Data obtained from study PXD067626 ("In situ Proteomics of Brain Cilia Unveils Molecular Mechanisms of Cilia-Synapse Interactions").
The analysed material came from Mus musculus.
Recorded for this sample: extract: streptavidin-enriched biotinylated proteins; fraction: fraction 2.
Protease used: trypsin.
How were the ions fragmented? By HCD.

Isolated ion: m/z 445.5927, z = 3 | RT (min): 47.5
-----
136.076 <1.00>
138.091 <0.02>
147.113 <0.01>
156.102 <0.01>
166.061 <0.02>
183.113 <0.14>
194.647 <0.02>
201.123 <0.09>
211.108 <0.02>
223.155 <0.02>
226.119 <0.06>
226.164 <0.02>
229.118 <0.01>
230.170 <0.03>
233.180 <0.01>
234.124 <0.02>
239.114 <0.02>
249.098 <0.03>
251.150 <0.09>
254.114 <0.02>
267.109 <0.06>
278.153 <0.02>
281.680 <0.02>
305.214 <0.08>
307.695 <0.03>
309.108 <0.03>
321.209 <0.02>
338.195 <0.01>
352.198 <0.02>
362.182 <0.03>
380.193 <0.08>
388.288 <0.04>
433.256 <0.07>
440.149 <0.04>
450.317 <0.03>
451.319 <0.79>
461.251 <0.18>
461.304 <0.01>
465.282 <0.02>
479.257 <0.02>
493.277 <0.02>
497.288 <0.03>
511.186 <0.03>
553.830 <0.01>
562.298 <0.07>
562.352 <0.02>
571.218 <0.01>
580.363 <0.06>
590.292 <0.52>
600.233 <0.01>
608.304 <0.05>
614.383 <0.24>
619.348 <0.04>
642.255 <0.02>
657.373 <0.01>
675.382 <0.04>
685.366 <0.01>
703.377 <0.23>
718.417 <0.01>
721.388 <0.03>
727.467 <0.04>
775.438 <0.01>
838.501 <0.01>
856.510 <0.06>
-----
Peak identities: 451.319 y(1), 226.164 y(1)^2, 614.383 y(2), 307.695 y(2)^2, 727.467 y(3), 856.510 y(4), 497.288 y(5)^2, 553.830 y(6)^2, 229.118 b(2), 479.257 b(4), 608.304 b(5), 721.388 b(6), 838.501 y(4)-H2O, 211.108 b(2)-H2O, 461.251 b(4)-H2O, 590.292 b(5)-H2O, 703.377 b(6)-H2O, 201.123 a(2), 223.155 LH-CO internal, 239.114 HE-CO internal, 249.098 HE-H2O internal, 251.150 LH internal, 267.109 HE internal, 362.182 LHE-H2O internal, 380.193 LHE internal, 493.277 LHEL internal, 136.076 imm Y, 305.214 cleaved tag
Hits: {"EVLHELYK(+304.21)": 0.99}
Modifications: a TMTpro tag on K8; Formula: C56[13C]7H100N12[15N]2O17; Mass error: -0.3 ppm; Matched intensity: 79%; Bonds covered: 6 of 7; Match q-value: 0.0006; Measured neutral mass: 1333.756 Da; Order not fixed by the main ion series: E1-V2